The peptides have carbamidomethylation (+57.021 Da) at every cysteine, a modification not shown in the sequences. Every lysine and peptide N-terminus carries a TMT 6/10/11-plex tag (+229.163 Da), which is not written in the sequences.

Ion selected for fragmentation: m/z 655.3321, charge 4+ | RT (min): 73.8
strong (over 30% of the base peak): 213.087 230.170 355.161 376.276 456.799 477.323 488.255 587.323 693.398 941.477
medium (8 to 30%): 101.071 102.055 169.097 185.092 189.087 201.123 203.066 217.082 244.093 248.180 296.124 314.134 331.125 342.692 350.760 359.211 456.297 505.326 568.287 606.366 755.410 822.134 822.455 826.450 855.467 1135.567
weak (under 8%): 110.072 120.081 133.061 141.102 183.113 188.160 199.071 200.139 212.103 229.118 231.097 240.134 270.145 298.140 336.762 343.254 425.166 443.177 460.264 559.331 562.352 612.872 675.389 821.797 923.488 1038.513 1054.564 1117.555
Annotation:
- b3, 587.323
- b7, 941.477
- y2, 477.323
- intact tag, 230.170
- b2, 488.255
- y1, 376.276
- int PD, 213.087
- int PAAD, 355.161
- y4, 693.398
- b5, 755.410
- immonium Q, 101.071
- y8, 1135.567
- int SDQ, 331.125
- y3, 606.366
- int DQ, 244.093
- int PDT, 314.134
- immonium E, 102.055
- int PDT-H2O, 296.124
- int PD-CO, 185.092
- int LS, 201.123
- int DT, 217.082
- int SD, 203.066
- b6, 826.450
- int DT-CO, 189.087
- y8++, 568.287
- int PA, 169.097
- b1, 359.211
- y8-H2O, 1117.555
- a3, 559.331
- int PDTE, 443.177
- int PA-CO, 141.102
- y6, 923.488
- int DT-H2O, 199.071
- int PAA, 240.134
- int TE, 231.097
- y4-H2O, 675.389
- b8, 1054.564
- int LS-H2O, 183.113
- int EV, 229.118
- a2, 460.264
- y7, 1038.513
Proposed sequence: EEVPAADLSDQVPDTESETK
P(correct): 99%
Also possible: none
Modifications: only the fixed ones; Chemical formula: C105[13C]8H182N24[15N]2O44; Share of listed intensity explained: 75%; Cleavages seen: 14 of 19; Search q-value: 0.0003; Organism: Bos taurus; Residues whose order the peaks leave open: P4-A5, S9-V12, T15-E16

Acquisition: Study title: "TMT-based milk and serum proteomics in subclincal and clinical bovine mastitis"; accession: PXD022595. The sample under study is from Bos taurus. The sample: material: serum. Digestion protease: trypsin. Spectra were acquired on Q Exactive.